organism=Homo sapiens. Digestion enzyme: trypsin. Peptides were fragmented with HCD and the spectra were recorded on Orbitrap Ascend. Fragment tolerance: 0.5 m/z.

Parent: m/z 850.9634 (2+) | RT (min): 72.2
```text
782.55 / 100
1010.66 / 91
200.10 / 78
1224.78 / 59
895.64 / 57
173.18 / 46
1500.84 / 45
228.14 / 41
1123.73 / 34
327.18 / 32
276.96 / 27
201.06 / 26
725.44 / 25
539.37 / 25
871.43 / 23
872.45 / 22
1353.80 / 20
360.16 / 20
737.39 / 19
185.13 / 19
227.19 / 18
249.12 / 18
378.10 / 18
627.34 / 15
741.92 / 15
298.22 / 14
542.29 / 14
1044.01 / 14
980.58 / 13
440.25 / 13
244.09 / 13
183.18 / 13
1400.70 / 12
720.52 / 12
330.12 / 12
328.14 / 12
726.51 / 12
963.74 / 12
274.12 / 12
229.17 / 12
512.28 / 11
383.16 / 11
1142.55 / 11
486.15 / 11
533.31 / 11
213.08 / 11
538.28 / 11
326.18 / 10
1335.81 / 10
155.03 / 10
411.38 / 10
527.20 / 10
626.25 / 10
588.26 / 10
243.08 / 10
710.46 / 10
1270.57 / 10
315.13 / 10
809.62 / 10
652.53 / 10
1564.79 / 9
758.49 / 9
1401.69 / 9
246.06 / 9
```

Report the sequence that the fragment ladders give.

Taking the precursor at m/z 850.9634 with its charge of 2+, we get a neutral mass of 1699.912 Da.

The y ions, taken from the C-terminus, build up from water plus a proton (19.018):
y ion 185.13: +166.11 = an unread stretch
y ion 298.22: +113.09 = L/I
y ion 411.38: +113.16 = L/I
y ion 539.37: +127.99 = K/Q
y ion 725.44: +186.07 = W
y ion 782.55: +57.11 = G
y ion 895.64: +113.09 = L/I
y ion 1010.66: +115.02 = D
y ion 1123.73: +113.07 = L/I
y ion 1224.78: +101.05 = T
y ion 1353.80: +129.02 = E
y ion 1500.84: +147.04 = F
Remainder from the last y ion to MH+: 200.08 = possibly A + E, or L/I + S, or T + V (order not shown)

Sequence with mass gaps: (200.08 Da)FETLDLGW(K/Q)LL(166.11 Da). Leu and Ile weigh the same, so both are written L.

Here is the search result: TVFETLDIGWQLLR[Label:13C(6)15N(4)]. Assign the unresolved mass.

200.08 Da is TV, whose residues add up to 200.116.
166.11 Da is R[Label:13C(6)15N(4)], whose residues add up to 166.109.
Calculated mass 1699.917 Da; observed 1699.912 Da.

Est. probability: 0.99
Annotation:
a2	173.18
b2-H2O	183.18
y1	185.13
y2	298.22
y3	411.38
y4	539.37
y5	725.44
y5 13C	726.51
y6	782.55
y7	895.64
y8	1010.66
y9	1123.73
y10	1224.78
y11-H2O	1335.81
y11	1353.80
y12	1500.84